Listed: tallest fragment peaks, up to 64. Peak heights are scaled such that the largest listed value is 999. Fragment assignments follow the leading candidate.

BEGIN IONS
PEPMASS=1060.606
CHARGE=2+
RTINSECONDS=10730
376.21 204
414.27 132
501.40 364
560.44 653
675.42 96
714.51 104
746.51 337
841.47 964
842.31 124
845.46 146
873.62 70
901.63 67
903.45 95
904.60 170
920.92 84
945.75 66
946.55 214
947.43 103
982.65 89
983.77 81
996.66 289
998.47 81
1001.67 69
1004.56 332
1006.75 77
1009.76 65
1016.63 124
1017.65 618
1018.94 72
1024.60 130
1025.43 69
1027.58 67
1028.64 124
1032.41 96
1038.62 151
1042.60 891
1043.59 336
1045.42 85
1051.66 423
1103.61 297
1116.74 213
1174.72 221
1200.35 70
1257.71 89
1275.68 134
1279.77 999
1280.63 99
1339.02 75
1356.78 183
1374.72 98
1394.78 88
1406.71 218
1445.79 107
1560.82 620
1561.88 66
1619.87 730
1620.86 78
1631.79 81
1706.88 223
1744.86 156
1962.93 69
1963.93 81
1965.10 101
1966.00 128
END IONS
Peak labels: y1+ +K(tmt) 376.21; y3+ +AL 560.44; y4+ +D 675.42; y5+ +A 746.51; y6+ +V 845.46; y7+ +T 946.55; y8+ +A 1017.65; y9+ +V 1116.74; y10+ +Y 1279.77; y11+ +D 1394.78; y13+ +PQ 1619.87; y14+ +S 1706.88; b2+ +(tmt)-AL 414.27; b3+ +S 501.40; b6+ +PQD 841.47; b7+ +Y 1004.56; b8+ +V 1103.61; b9+ +A 1174.72; b10+ +T 1275.68; b11+ +V 1374.72; b12+ +A 1445.79; b13+ +D 1560.82; b14+ +A 1631.79; b15+ +L 1744.86; y15-H2O++ 901.63; b10-H2O+ 1257.71; b11-H2O+ 1356.78; prec-H2O++ 1051.66; b6+ M+1 842.31; y7+ M+1 947.43; y10+ M+1 1280.63; b13+ M+1 1561.88; y13+ M+1 1620.86
Top hit: (tmt)-ALSPQDYVATVADALK(tmt) (prob. 0.99)
Modifications: a TMT 6/10/11-plex tag on the N-terminus and a TMT 6/10/11-plex tag on K16
Elemental formula: C90[13C]8H160N20[15N]2O29
Theoretical neutral mass: 2119.1931 Da
Bond coverage: 13 of 15
Protein match: Solute carrier family 12 member 9 (Slc12a9, Q99MR3)

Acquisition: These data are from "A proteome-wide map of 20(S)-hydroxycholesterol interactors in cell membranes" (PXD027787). Organism of origin: Mus musculus. Sample conditions: strain: NIH3T3; material: cell lysate; extract: biotinylated 20(S)-hydroxycholesterol probe pulldown; method: TMT6plex labelling, real-time search. The peptides come from proteins digested with trypsin. Precursor fragmentation: CID. Fragment tolerance: 0.5 m/z.